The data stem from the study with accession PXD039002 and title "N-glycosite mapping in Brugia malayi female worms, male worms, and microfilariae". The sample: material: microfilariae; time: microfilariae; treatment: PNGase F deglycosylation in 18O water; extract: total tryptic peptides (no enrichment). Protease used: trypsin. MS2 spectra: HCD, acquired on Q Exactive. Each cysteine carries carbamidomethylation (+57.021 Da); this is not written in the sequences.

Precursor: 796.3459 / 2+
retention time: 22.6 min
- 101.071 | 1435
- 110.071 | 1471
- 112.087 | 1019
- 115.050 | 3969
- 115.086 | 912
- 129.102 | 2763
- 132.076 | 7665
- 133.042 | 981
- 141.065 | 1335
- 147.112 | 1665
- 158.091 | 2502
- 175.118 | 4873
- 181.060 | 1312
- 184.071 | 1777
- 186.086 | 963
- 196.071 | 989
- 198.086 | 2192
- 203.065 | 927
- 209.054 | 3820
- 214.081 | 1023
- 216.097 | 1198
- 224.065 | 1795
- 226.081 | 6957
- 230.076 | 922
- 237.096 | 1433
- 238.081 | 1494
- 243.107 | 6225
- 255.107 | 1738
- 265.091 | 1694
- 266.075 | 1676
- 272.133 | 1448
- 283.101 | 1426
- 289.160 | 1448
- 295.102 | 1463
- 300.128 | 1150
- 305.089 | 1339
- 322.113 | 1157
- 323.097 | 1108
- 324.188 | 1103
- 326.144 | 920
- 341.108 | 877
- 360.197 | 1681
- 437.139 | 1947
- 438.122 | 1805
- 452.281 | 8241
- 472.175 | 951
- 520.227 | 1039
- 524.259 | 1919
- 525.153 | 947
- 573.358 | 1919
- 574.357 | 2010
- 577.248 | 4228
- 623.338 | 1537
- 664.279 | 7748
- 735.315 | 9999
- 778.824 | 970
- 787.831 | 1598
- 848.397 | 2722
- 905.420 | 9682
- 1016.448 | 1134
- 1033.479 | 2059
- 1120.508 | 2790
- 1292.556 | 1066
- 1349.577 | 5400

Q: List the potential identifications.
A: {"NQGGDSQGLASGCANR": "99%"}

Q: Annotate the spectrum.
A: 101.07 is imm Q, 112.09 is imm R-NH3, 115.05 is int GG, 133.04 is imm C(cam), 158.09 is y1-NH3, 175.12 is y1, 186.09 is int QG, 198.09 is int SQ-H2O, 203.07 is int DS, 216.10 is int SQ, 226.08 is b2-NH3, 230.08 is int GGD, 243.11 is b2, 272.13 is a3, 283.10 is b3-NH3, 289.16 is y2, 300.13 is b3, 305.09 is int SGC, 360.20 is y3, 472.18 is b5, 520.23 is y4, 577.25 is y5, 664.28 is y6, 735.32 is y7, 787.83 is p-NH3 2+, 848.40 is y8, 905.42 is y9, 1016.45 is y10-NH3, 1033.48 is y10, 1120.51 is y11, 1292.56 is y13, 1349.58 is y14

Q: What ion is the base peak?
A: Peak at m/z 735.315, assigned y7: the last 7 residues (ASGCANR), charge 1+.

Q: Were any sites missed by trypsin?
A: None.